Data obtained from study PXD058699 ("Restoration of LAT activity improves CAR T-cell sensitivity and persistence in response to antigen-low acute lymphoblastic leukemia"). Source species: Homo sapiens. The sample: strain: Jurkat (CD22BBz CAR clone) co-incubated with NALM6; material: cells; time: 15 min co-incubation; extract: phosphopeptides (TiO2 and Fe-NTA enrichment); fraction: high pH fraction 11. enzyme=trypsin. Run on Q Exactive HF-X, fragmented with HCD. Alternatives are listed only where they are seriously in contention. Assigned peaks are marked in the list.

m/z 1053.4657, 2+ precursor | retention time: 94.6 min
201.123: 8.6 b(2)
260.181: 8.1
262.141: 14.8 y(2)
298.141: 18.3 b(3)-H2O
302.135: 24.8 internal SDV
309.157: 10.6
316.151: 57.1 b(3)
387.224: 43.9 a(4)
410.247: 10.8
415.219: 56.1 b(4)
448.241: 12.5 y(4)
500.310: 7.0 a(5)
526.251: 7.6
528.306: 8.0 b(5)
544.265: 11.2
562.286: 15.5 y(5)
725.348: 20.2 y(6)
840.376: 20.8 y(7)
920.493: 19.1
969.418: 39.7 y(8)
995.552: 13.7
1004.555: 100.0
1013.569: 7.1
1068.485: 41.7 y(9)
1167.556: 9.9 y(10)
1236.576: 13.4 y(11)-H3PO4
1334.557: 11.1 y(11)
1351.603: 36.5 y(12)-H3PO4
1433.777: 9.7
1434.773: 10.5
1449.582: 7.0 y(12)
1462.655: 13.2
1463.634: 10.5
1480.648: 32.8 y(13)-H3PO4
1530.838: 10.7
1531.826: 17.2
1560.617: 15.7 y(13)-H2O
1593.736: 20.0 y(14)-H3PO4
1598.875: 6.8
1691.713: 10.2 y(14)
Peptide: ISDVIEDS(ph)VVEDYNSVDK [99%]
Calculated monoisotopic mass: 2104.9089 Da | Precursor mass error: +3.8 ppm | From protein: Pogo transposable element with ZNF domain (POGZ, Q7Z3K3) | Position in protein: 21-38 | Organism: Homo sapiens | Measured neutral mass: 2104.917 Da | Order taken from the database: I1-S2, S15-V16, D17-K18